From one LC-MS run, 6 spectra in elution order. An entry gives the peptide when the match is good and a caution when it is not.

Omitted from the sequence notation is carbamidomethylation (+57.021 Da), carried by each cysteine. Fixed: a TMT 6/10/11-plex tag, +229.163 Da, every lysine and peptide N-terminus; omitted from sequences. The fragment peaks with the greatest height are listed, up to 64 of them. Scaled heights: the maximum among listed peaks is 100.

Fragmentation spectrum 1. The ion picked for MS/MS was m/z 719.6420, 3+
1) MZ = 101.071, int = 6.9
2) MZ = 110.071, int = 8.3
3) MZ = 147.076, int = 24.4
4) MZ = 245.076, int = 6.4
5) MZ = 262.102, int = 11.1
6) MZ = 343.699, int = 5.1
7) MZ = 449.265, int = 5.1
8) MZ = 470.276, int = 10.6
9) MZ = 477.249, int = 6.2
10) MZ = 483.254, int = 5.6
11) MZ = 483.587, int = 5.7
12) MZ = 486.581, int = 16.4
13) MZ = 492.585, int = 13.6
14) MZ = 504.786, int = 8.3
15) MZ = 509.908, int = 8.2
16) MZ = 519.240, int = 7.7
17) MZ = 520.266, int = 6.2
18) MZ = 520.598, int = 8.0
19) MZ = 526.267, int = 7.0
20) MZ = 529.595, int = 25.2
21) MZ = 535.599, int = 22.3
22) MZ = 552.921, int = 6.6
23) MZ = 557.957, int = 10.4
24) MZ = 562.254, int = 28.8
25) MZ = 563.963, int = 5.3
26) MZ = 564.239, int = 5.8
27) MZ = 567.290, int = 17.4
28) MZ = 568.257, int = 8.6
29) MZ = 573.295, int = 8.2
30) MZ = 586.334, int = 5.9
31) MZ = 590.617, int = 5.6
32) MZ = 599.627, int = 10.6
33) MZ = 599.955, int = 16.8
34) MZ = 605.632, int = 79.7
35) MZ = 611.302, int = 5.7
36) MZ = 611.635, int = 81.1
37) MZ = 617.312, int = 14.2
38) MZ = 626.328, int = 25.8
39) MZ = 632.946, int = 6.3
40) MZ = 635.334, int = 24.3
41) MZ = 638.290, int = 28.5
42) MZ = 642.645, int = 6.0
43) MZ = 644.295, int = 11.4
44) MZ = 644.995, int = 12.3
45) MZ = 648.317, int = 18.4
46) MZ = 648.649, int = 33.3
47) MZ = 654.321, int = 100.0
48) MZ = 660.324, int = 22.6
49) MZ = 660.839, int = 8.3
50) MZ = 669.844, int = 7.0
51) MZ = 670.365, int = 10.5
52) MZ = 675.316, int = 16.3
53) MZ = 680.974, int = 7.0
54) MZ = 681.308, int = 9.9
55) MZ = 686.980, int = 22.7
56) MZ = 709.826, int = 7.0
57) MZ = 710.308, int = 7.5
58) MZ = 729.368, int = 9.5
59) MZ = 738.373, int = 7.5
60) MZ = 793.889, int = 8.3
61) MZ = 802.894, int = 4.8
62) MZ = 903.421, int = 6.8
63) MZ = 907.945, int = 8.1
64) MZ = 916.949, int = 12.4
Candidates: {"HYRPRS(ph)QDS(ph)HELDQ": "99%"}
Molecular formula: C81[13C]4H132N27[15N]O34P2; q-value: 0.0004
Peaks accounted for:
immonium Q 101.071
immonium H 110.071
y1 147.076
y2-NH3 245.076
y2 262.102
b3(2+) 343.699
b5(2+) 470.276
b6-H3PO4(2+) 504.786
b8-H3PO4(2+) 626.328
b8(2+) 675.316
p-H3PO4(3+) 686.980
b9-H3PO4(2+) 709.826
y6-H3PO4 710.308

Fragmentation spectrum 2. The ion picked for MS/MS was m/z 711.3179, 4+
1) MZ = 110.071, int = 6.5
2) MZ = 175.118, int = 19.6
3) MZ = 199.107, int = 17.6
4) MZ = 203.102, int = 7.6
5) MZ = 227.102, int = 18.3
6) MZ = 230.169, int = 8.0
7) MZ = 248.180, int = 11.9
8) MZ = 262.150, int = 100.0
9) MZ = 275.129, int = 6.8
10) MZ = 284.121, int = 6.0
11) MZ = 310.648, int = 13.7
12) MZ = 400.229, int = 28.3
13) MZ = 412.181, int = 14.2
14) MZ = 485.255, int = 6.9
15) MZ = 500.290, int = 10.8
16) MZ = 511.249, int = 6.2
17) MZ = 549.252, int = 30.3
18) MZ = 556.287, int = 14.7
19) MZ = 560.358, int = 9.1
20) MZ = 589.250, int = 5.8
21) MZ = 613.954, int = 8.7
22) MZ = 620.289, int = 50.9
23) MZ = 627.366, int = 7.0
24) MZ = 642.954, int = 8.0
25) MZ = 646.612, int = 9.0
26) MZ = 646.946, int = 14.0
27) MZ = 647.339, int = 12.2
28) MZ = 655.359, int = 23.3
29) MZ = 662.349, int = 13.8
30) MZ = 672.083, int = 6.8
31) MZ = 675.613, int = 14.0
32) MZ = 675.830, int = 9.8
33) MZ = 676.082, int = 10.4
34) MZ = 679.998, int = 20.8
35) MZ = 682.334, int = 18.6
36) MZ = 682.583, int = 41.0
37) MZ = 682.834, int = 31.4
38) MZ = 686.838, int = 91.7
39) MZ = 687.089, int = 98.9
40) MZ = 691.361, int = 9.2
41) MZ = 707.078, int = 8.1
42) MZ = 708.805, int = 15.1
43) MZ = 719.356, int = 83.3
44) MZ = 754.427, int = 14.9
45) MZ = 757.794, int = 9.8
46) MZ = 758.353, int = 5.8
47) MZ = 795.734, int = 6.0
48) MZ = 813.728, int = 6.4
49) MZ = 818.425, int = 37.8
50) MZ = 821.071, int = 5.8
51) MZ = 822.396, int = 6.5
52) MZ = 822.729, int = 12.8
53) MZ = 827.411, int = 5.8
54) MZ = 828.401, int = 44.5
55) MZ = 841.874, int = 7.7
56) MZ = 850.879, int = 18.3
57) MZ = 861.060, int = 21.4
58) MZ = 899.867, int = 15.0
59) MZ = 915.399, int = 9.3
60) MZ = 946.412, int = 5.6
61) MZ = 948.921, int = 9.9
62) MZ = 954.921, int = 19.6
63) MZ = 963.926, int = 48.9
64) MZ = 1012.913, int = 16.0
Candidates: {"GM(ox)DAVVPEGQVGSQDSDRDSS(ph)PQR": "85%", "GM(ox)DAVVPEGQVGSQDSDRDS(ph)SPQR": "15%"}
Too few site-determining ions to place the modification firmly.
Molecular formula: C107[13C]4H182N34[15N]O48PS; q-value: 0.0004
Peaks accounted for, taking the likeliest candidate:
y1 175.118
intact tag 230.169
int. PEG 284.121
y3 400.229
int. PEGQ 412.181
b3-CH4SO 485.255
int. PEGQV 511.249
b3 549.252
y5-H3PO4 556.287
b4 620.289
b5-CH4SO 655.359
y18(3+) 675.613
a5 691.361
y13-H3PO4(2+) 708.805
b5 719.356
b6-CH4SO 754.427
y13(2+) 757.794
b6 818.425
y7-H3PO4 827.411
y16-H3PO4(2+) 850.879
y16(2+) 899.867
y17-H3PO4(2+) 915.399
y18-H3PO4(2+) 963.926
y18(2+) 1012.913

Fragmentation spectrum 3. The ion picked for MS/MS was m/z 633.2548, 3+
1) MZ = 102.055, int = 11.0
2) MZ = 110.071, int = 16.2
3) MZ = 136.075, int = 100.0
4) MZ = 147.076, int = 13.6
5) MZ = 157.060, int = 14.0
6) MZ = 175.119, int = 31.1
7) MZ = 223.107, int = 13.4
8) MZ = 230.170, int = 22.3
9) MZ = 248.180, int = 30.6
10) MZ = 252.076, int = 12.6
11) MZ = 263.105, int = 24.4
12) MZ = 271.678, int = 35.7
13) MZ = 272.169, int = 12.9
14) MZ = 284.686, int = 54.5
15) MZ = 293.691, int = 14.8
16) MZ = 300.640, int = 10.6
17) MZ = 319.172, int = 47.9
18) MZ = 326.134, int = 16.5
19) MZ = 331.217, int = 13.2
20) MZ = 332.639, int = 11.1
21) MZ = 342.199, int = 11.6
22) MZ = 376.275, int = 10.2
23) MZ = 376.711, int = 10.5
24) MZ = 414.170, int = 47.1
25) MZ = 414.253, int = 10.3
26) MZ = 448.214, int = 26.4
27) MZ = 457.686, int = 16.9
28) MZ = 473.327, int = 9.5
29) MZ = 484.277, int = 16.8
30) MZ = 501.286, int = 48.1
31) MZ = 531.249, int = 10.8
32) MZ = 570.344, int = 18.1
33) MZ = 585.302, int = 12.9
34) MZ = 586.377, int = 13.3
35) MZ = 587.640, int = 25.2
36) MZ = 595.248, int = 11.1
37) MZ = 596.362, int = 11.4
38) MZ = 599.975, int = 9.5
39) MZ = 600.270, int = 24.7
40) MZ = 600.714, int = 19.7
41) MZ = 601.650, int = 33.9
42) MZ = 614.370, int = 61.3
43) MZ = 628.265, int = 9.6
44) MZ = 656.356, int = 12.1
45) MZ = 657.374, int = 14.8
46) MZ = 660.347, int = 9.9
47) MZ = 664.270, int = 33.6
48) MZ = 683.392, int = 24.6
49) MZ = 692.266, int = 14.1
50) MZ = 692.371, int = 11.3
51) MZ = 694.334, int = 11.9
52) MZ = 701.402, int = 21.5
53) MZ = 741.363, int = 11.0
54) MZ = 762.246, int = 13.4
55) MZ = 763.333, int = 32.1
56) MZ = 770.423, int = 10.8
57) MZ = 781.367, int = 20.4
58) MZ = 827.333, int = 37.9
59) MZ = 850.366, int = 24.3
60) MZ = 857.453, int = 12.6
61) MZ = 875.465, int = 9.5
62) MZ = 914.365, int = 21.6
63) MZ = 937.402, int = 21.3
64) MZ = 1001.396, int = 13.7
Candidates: {"TT(ph)SLSSSYS(ph)M(ox)EGSR": "55%", "TTS(ph)LSSSYS(ph)M(ox)EGSR": "40%"}
Too few site-determining ions to place the modification firmly.
Peaks accounted for, taking the likeliest candidate:
immonium E 102.055
immonium Y 136.075
y1 175.119
intact tag 230.170
y3 319.172
b1 331.217
y6-H3PO4(2+) 332.639
y7-H3PO4(2+) 414.170
b2-H3PO4 414.253
y4 448.214
y8-H3PO4(2+) 457.686
b3-H3PO4 501.286
y5-CH4SO 531.249
y5 595.248
b4-H3PO4 614.370
y6-H3PO4 664.270
b4-H2O 694.334
b5-H3PO4 701.402
y6 762.246
b5-H2O 781.367
y7-H3PO4 827.333
b7-H3PO4 875.465
y8-H3PO4 914.365
y9-H3PO4 1001.396

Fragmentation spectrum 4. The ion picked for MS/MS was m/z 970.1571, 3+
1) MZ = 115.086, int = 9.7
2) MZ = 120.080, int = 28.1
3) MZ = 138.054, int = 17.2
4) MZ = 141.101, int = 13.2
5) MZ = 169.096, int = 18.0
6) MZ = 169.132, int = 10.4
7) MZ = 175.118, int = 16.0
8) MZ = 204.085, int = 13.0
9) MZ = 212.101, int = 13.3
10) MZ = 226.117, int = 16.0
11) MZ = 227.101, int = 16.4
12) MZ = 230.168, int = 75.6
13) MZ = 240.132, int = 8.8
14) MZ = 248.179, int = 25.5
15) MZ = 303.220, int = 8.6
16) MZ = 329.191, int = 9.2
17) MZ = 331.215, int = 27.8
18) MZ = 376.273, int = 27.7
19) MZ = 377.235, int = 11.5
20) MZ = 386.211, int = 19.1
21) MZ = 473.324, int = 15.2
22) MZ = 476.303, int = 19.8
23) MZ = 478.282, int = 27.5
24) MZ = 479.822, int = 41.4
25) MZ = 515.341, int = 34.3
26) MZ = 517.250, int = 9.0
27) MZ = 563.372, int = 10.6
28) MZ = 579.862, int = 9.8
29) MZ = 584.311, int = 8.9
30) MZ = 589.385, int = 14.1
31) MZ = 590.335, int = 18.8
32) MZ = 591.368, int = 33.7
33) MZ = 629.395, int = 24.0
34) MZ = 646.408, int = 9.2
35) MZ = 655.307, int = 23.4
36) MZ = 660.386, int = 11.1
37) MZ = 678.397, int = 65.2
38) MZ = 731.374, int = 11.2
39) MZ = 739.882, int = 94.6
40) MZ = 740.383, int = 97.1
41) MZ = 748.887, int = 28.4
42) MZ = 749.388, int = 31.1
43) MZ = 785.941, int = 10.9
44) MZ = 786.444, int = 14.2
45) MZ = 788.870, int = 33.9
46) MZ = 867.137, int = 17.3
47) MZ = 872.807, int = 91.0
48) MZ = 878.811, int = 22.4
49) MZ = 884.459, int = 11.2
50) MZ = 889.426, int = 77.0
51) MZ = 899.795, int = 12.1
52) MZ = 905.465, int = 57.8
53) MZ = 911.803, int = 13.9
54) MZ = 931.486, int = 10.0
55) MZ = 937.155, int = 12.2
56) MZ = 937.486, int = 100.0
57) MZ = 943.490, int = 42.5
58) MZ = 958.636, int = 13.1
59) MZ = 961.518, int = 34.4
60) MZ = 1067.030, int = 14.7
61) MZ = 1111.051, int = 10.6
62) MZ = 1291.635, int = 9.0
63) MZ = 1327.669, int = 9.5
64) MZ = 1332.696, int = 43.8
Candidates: {"TFLSPPTLMDGPPRLS(ph)PQFMGPGR": "90%"}
Molecular formula: C125[13C]4H204N32[15N]O37PS2; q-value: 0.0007
Peaks accounted for:
immonium F 120.080
y1 175.118
int. GPG 212.101
intact tag 230.168
a1 303.220
y3 329.191
b1 331.215
y4 386.211
b2 478.282
y5 517.250
a3 563.372
b3 591.368
int. PPTLMD 655.307
b4-H2O 660.386
b4 678.397
y14-H3PO4(2+) 739.882
y14-H3PO4(2+) M+1 740.383
y14(2+) 788.870
y8 889.426
p-H3PO4(3+) 937.486
b16-H3PO4(2+) 961.518
y20-H3PO4(2+) 1067.030
b10 1332.696

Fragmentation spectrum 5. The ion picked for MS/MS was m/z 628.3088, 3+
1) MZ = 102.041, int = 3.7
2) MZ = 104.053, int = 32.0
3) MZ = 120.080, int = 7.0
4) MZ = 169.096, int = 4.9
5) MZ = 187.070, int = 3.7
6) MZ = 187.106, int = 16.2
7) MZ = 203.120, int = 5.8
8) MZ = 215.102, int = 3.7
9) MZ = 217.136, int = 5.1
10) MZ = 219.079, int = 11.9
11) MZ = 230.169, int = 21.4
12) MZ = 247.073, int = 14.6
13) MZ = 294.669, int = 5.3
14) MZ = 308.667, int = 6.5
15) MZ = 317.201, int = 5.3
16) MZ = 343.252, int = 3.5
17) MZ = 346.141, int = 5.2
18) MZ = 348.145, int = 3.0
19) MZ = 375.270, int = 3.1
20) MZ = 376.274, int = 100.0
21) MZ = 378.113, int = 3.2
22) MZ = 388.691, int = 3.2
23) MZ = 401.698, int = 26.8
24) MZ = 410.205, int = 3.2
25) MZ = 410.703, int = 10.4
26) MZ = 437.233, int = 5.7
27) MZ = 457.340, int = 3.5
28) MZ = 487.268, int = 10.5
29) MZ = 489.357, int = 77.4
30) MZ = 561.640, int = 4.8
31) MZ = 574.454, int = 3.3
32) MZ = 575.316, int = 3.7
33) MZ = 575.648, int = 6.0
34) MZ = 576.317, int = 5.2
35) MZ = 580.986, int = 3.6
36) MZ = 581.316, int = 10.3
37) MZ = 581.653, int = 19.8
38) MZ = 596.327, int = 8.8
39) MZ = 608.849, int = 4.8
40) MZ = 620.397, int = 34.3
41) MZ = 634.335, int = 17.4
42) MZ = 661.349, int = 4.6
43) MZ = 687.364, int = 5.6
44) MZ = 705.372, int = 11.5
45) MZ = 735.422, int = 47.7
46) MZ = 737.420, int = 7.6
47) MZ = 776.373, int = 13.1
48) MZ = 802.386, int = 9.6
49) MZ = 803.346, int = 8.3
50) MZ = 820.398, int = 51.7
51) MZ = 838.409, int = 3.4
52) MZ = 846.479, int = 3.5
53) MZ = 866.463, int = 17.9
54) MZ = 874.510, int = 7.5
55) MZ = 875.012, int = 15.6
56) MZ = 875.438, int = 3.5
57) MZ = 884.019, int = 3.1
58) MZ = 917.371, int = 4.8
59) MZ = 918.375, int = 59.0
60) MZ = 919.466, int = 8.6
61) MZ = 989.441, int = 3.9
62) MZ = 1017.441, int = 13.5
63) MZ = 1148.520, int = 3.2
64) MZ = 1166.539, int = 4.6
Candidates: {"STS(ph)FADVMDMLK": "75%", "ST(ph)SFADVMDMLK": "25%"}
Too few site-determining ions to place the modification firmly.
Peaks accounted for, taking the likeliest candidate:
immonium M 104.053
immonium F 120.080
int. AD 187.070
int. DV-CO 187.106
int. DV 215.102
int. MD-CO 219.079
intact tag 230.169
int. MD 247.073
b1 317.201
int. DVM 346.141
y1 376.274
int. MDM 378.113
b3-H3PO4 487.268
y2 489.357
y3 620.397
b4-H3PO4 634.335
b5-H3PO4 705.372
y4 735.422
b5 803.346
b6-H3PO4 820.398
y5 866.463
b6 918.375
b7-H3PO4 919.466
a7 989.441
b7 1017.441

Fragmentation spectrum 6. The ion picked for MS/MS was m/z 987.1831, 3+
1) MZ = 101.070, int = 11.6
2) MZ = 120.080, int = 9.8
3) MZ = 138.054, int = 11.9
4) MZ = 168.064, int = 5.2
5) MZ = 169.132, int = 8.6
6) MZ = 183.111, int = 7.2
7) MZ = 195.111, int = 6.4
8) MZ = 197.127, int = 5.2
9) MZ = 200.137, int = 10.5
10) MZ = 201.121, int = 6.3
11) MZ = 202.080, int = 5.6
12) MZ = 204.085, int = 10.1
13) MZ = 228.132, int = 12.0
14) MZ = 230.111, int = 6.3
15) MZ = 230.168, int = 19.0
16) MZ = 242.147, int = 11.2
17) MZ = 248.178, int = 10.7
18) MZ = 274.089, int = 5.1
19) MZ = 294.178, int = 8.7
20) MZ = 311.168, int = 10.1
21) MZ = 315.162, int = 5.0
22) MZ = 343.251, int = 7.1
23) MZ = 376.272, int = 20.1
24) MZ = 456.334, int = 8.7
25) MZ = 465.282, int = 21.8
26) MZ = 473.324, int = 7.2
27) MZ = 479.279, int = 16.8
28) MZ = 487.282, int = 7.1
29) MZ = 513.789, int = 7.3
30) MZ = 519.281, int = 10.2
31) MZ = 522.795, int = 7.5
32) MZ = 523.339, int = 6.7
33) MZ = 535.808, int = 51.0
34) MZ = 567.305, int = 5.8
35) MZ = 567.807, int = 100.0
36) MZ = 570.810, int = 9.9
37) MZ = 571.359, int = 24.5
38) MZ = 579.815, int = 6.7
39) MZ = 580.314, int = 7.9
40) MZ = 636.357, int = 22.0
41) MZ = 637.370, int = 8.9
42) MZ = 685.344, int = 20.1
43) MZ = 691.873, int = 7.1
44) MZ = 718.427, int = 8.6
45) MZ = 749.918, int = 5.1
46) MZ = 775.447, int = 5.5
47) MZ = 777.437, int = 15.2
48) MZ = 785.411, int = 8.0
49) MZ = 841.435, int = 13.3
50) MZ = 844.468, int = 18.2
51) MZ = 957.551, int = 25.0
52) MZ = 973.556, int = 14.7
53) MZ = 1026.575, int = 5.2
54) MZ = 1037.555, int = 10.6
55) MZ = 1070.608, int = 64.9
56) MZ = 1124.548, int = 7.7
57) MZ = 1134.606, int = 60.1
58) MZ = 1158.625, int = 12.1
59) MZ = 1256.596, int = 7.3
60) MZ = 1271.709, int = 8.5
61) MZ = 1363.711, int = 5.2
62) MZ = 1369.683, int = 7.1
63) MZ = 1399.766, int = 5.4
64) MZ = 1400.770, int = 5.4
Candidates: {"LLDFGS(ph)LSNLQVTQPPVGM(ox)NFK": "99%"}
Molecular formula: C125[13C]8H214N29[15N]2O40PS; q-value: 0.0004
Peaks accounted for:
immonium Q 101.070
immonium F 120.080
int. PV-CO 169.132
int. LS-H2O 183.111
int. PP 195.111
int. PV 197.127
int. NL-CO 200.137
int. LS 201.121
int. SN 202.080
int. NL 228.132
int. TQ 230.111
intact tag 230.168
int. LQ 242.147
int. PPV 294.178
int. LSN 315.162
b1 343.251
y1 376.272
b2 456.334
y7-CH4SO(2+) 487.282
y7(2+) 519.281
y2 523.339
y8-CH4SO(2+) 535.808
y8(2+) 567.807
b3 571.359
b4 718.427
b5 775.447
y5-CH4SO 777.437
y5 841.435
b6-H3PO4 844.468
b7-H3PO4 957.551
y7-CH4SO 973.556
y7 1037.555
y8-CH4SO 1070.608
b8-H2O 1124.548
y8 1134.606
b9-H3PO4 1158.625
b9 1256.596
b10-H3PO4 1271.709
y10 1363.711
b10 1369.683
b11-H3PO4 1399.766
b11-H3PO4 M+1 1400.770

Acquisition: Derived from Danio rerio. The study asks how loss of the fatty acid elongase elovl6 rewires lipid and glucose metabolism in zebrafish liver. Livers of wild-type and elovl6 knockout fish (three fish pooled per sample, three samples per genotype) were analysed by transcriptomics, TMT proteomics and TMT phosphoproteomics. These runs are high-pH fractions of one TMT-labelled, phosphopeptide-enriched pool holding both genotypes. Experimental condition: material: liver; extract: IMAC phosphopeptide enrichment; tmt mix: wild type and elovl6 knockout livers. Enzymatic digestion was performed using trypsin. MS/MS on Q Exactive Plus, fragmentation by HCD.